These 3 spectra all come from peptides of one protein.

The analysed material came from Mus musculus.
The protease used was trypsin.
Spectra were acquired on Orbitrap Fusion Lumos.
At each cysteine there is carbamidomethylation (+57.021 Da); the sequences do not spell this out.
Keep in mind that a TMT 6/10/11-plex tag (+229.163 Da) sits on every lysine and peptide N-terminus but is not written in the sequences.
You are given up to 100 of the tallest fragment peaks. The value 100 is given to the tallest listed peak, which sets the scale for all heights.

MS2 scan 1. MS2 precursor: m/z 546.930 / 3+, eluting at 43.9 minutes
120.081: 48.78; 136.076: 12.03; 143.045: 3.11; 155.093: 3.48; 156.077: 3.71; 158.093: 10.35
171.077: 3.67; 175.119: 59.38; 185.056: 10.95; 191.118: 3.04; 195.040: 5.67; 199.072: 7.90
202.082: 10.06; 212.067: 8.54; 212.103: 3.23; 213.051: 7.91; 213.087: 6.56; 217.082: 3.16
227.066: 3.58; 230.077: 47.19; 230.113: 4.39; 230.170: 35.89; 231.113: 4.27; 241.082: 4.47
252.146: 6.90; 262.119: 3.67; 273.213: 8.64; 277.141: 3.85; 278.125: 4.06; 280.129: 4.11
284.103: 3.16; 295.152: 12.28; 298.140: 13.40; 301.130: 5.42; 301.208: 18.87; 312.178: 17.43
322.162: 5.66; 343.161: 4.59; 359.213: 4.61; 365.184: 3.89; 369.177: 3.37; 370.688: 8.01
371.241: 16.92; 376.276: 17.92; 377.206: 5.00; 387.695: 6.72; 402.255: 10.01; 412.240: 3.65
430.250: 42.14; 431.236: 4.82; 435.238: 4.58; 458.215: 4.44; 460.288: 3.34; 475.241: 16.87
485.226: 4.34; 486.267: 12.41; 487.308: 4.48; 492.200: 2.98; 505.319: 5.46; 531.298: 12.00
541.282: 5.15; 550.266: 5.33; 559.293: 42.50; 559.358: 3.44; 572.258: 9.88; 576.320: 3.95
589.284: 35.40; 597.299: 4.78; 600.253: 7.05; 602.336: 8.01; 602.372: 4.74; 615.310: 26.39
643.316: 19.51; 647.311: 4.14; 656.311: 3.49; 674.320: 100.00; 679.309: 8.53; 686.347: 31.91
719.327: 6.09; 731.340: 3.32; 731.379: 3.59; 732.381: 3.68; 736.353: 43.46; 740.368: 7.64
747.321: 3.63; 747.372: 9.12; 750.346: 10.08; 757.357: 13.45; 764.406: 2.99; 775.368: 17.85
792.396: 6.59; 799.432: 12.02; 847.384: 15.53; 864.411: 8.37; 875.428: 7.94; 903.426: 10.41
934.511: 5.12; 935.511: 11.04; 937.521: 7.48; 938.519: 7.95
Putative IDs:
  AEEDTQFNYHR	99%
Ion assignments:
  120.08 imm F
  136.08 imm Y
  158.09 y1-NH3
  175.12 y1
  199.07 internal DT-H2O
  212.10 internal TQ-H2O
  217.08 internal DT
  230.11 internal TQ
  230.17 tag ion
  262.12 internal FN
  273.21 a1
  301.13 internal YH
  301.21 b1
  312.18 y2
  402.26 a2
  412.24 b2-H2O
  430.25 b2
  458.22 y3-NH3
  475.24 y3
  531.30 a3
  541.28 b3-H2O
  559.29 b3
  572.26 y4-NH3
  589.28 y4
  656.31 b4-H2O
  674.32 b4
  719.33 y5-NH3
  736.35 y5
  747.37 a5
  757.36 b5-H2O
  775.37 b5
  847.38 y6-NH3
  864.41 y6
  875.43 a6
  903.43 b6

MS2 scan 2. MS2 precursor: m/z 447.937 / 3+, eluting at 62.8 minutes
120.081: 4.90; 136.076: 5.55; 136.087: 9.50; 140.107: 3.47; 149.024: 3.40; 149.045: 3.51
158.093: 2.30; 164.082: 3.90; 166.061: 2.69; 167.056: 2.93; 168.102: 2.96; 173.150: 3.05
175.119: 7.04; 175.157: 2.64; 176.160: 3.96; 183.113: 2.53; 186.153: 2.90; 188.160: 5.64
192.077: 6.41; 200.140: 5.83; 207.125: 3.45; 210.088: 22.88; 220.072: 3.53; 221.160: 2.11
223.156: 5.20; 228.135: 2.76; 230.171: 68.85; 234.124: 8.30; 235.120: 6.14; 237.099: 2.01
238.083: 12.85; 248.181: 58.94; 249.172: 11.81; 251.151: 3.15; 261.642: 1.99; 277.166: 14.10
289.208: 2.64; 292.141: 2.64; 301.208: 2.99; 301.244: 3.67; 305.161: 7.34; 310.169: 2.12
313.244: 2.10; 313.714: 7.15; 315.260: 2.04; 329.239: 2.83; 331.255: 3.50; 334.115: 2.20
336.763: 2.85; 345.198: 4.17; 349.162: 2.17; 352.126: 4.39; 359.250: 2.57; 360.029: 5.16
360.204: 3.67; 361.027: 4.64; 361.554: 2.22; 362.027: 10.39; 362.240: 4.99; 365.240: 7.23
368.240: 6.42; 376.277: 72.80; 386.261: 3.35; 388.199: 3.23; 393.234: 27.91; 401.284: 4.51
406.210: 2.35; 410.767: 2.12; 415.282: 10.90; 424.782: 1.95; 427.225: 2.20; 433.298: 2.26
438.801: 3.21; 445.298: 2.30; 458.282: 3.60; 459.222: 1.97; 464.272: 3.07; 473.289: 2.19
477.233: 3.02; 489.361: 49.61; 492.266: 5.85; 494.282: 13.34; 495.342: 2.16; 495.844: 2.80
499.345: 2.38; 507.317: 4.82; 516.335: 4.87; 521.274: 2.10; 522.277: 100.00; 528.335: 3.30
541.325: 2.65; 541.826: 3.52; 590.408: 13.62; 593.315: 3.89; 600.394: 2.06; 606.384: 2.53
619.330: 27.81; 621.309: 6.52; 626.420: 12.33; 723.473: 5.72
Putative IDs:
  YEPPHIK	99%
Ion assignments:
  136.08 imm Y
  207.13 internal PH-CO
  223.16 internal HI-CO
  230.17 tag ion
  235.12 internal PH
  251.15 internal HI
  313.71 y3++
  359.25 y1-NH3
  362.24 y4++
  365.24 a1
  376.28 y1
  393.23 b1
  410.77 y5++
  427.23 b5++
  489.36 y2
  494.28 a2
  522.28 b2
  619.33 b3
  626.42 y3
  723.47 y4

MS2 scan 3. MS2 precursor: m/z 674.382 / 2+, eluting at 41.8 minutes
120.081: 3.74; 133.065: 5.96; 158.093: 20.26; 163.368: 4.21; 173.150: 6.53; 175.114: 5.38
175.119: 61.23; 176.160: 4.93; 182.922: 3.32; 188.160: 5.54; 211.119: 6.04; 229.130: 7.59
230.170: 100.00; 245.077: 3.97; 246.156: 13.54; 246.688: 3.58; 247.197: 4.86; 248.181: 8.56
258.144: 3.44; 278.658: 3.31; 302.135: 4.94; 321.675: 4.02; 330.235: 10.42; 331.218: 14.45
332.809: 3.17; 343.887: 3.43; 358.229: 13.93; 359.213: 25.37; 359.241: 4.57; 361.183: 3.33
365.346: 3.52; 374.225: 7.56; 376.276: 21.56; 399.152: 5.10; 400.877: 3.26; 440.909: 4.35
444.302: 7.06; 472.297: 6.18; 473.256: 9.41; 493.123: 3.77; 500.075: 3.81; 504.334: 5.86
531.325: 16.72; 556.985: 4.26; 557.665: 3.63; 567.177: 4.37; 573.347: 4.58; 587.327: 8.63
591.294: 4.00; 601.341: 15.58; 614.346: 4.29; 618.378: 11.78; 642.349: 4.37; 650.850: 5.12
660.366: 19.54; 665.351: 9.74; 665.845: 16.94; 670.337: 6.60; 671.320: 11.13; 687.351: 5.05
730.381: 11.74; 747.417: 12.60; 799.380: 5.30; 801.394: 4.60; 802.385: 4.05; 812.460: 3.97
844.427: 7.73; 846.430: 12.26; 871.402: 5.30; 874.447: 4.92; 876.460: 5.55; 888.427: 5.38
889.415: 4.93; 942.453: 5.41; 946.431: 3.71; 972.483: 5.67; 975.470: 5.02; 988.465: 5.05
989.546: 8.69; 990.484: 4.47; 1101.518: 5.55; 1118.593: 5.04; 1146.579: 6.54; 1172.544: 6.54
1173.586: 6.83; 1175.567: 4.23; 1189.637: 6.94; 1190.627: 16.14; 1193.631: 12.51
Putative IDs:
  EIEENQK	99%
Ion assignments:
  230.17 tag ion
  331.22 a1
  359.21 b1
  376.28 y1
  444.30 a2
  472.30 b2
  504.33 y2
  573.35 a3
  601.34 b3
  618.38 y3
  730.38 b4
  747.42 y4
  844.43 b5
  876.46 y5
  972.48 b6
  989.55 y6

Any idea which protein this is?
Structural maintenance of chromosomes protein 1A (Smc1a, Q9CU62).

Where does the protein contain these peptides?
AEEDTQFNYHR (178-188), EIEENQK (427-433), YEPPHIK (600-606).

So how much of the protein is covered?
25 of 1233 residues covered (2%).